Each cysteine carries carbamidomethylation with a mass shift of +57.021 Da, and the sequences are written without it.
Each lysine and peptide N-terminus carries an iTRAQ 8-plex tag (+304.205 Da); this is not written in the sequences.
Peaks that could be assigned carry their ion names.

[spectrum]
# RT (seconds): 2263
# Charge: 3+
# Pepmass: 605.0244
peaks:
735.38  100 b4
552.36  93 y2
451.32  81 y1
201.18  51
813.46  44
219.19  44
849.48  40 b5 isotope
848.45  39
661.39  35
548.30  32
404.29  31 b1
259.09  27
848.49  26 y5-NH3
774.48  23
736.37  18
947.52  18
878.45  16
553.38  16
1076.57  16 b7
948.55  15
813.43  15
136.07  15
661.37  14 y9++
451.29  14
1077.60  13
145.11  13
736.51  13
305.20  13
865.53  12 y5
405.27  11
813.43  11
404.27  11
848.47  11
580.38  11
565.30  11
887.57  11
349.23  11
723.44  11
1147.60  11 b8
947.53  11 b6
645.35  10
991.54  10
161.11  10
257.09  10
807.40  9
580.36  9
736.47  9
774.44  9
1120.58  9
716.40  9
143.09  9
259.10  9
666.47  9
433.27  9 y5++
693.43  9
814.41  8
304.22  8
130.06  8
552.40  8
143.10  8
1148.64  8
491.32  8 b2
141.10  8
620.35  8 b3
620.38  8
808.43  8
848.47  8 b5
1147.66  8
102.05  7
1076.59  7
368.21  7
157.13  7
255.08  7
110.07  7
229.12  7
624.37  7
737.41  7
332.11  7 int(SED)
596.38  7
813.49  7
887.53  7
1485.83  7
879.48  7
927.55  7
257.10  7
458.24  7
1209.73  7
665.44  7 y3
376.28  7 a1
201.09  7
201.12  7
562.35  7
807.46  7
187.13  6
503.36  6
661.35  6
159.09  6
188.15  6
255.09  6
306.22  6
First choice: VSEDLVEAITK isolated at M+1, good, 90%
Modifications: only the fixed ones

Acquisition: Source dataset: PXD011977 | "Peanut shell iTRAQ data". This sample is of Arachis hypogaea origin. Experimental condition: run type: fraction series; material: shell; extract: high-pH reversed-phase peptide fraction; itraq channels: mixed treatment conditions. Digestion: trypsin. MS instrument: TripleTOF 5600.